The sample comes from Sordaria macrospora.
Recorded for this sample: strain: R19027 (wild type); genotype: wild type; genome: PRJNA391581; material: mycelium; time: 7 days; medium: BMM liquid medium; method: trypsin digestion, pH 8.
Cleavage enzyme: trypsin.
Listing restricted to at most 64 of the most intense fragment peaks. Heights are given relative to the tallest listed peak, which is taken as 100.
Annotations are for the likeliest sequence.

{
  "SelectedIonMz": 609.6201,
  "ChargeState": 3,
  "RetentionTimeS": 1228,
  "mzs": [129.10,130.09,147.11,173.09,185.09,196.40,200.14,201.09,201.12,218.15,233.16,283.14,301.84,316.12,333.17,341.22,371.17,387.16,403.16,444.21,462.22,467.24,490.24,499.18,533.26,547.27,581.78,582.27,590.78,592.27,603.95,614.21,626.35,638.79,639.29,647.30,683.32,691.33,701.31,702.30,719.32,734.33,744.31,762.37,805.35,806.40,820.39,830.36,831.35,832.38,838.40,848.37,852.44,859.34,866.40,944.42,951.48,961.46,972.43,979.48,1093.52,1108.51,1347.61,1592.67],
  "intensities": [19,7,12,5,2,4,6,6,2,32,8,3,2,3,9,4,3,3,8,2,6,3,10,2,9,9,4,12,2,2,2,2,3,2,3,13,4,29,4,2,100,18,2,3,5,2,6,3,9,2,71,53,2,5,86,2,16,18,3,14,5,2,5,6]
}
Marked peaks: 147.11 y1 +K, 218.15 y2 +A, 333.17 y3 +D, 462.22 y4 +E, 533.26 y5 +A, 647.30 y6 +N, 734.33 y7 +S, 848.37 y8 +N, 961.46 y9 +I, 467.24 b3 +FYR, 582.27 b4 +D, 719.32 b5 +H, 866.40 b6 +F, 979.48 b7 +I, 490.24 b7(2+), 1093.52 b8 +N, 547.27 b8(2+), 590.78 b9(2+) +S, 683.32 b11(2+) +NA, 805.35 b13(2+) +ED, 129.10 y1-H2O, 130.09 y1-NH3, 200.14 y2-H2O, 201.12 y2-NH3, 444.21 y4-H2O, 830.36 y8-H2O, 831.35 y8-NH3, 944.42 y9-NH3, 701.31 b5-H2O, 702.30 b5-NH3, 581.78 b9-H2O(2+), 638.79 b10-H2O(2+), 639.29 b10-NH3(2+), 1347.61 b11-H2O, 1592.67 b13-NH3, 283.14 a2, 691.33 a5, 838.40 a6, 951.48 a7, 603.95 p-NH3(3+), 173.09 int. AE-CO, 201.09 int. AE, 387.16 int. NSNA
Peptide matches:
  FYRDHFINSNAEDAK | firm
Theoretical neutral mass: 1825.8384 Da
Precursor mass error: +0.1 ppm
Intensity explained: 91%
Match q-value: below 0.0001
Source protein: Carboxymethylenebutenolidase (SMACR_07279, A0A8S8ZN25)
Position in protein: 319-333
Order not fixed by the main ion series: F1-R3